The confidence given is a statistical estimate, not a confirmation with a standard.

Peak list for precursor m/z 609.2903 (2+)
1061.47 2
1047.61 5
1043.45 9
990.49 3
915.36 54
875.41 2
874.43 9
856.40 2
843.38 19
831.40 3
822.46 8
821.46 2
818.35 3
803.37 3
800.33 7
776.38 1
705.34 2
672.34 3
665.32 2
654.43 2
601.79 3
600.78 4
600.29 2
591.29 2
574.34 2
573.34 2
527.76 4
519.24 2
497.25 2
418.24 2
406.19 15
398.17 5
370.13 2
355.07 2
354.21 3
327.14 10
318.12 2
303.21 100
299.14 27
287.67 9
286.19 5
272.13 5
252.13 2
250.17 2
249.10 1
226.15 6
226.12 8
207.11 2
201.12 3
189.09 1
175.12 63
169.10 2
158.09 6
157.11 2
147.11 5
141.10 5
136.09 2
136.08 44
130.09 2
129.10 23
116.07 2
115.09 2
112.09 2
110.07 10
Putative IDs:
#1 YYAMDRDKR [99%]
Modified residues: none
Elemental formula: C52H80N16O16S
Matched intensity: 70%
Bond coverage: 7 of 8
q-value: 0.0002
Protein match: 2,3-bisphosphoglycerate-independent phosphoglycerate mutase (emp-6, Q7S5B2)
Order not fixed by the main ion series: M4-D5
Peak annotations:
m/z 112.09: R-NH3 immonium
m/z 136.08: Y immonium
m/z 157.11: y1-H2O
m/z 158.09: y1-NH3
m/z 175.12: y1
m/z 272.13: int DR
m/z 286.19: y2-NH3
m/z 287.67: y4 2+
m/z 299.14: a2
m/z 303.21: y2
m/z 327.14: b2
m/z 398.17: b3
m/z 418.24: y3
m/z 519.24: y8-NH3 2+
m/z 527.76: y8 2+
m/z 574.34: y4
m/z 600.29: precursor-H2O 2+
m/z 600.78: precursor-NH3 2+
m/z 672.34: y5-NH3
m/z 800.33: b6
m/z 803.37: y6-NH3
m/z 874.43: y7-NH3
m/z 915.36: b7
m/z 1043.45: b8

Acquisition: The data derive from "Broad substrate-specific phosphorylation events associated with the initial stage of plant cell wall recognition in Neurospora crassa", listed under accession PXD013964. Biological source: Neurospora crassa. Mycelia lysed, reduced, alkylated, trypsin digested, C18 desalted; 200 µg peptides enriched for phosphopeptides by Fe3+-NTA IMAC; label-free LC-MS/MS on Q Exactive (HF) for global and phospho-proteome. Recorded for this sample: strain: FGSC 2489; genotype: wild type; medium: Vogel's salts, pre-grown on 2% sucrose; treatment: glucomannodextrins; dose: 2 mM; time: 2 minute. Digested with trypsin.